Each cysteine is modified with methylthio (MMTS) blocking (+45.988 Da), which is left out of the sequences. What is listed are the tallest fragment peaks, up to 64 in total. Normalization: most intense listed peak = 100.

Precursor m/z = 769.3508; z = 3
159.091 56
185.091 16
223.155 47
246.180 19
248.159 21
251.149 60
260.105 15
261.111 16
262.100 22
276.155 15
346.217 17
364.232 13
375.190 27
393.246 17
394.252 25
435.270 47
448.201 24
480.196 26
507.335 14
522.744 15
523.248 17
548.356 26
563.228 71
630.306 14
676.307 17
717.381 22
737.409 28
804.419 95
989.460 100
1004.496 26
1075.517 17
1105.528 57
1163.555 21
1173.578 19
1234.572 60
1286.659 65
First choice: TM[Oxidation]DKHTNDIEDWSNNIQTK, probability 0.90
Modified residues: oxidation on M2
Calculated mass: 2305.0281 Da
Error: +1.1 ppm
Protein's organism: Saccharomyces cerevisiae
Peak labels:
159.091 immonium W
185.091 b2-CH4SO
248.159 y2
480.196 b8(2+)
717.381 y6
804.419 y7
1105.528 y9
1234.572 y10

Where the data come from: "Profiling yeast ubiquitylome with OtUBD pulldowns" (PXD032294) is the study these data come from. Sampled organism(s): Saccharomyces cerevisiae. The sample: material: whole cell lysate, affinity pulldown eluate; medium: YPD; time: mid-exponential phase. The peptides come from proteins digested with trypsin. Tandem mass spectra were obtained on Q Exactive.